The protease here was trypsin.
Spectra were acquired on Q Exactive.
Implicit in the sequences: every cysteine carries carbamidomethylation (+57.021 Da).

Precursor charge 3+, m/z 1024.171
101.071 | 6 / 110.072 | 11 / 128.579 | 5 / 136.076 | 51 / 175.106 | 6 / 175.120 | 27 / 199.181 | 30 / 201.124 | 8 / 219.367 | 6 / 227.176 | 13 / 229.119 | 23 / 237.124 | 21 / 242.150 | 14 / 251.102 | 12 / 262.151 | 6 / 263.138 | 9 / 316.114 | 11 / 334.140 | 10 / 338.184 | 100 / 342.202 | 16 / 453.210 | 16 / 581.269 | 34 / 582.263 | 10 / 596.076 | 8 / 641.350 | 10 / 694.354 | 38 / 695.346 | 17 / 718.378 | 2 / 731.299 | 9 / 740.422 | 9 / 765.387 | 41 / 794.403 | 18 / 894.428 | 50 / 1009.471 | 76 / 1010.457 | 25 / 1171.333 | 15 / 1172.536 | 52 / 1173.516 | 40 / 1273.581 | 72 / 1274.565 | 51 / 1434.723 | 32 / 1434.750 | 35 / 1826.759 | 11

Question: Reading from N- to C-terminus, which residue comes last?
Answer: Arginine (R)

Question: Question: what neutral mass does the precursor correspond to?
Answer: The expression (m/z − 1.00728) × 3 evaluates to 3069.491 Da.

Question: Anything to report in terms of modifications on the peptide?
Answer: No.

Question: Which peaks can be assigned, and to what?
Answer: 175.12 is y1 +R, 338.18 is y2 +Y, 453.21 is y3 +D, 581.27 is y4 +Q, 694.35 is y5 +L, 765.39 is y6 +A, 894.43 is y7 +E, 1009.47 is y8 +D, 1172.54 is y9 +Y, 1273.58 is y10 +T, 227.18 is b2 +LL, 342.20 is b3 +D, 641.35 is b6 +AEV, 740.42 is b7 +V, 1434.75 is b13, 199.18 is a2, 201.12 is internal IS, 229.12 is internal LD, 242.15 is internal LQ, 251.10 is internal SY, 316.11 is internal DAE, 101.07 is immonium Q, 110.07 is immonium H, 136.08 is immonium Y

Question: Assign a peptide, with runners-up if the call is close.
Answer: LLDAEVVLHSELDISYTYDEALQDYR, confident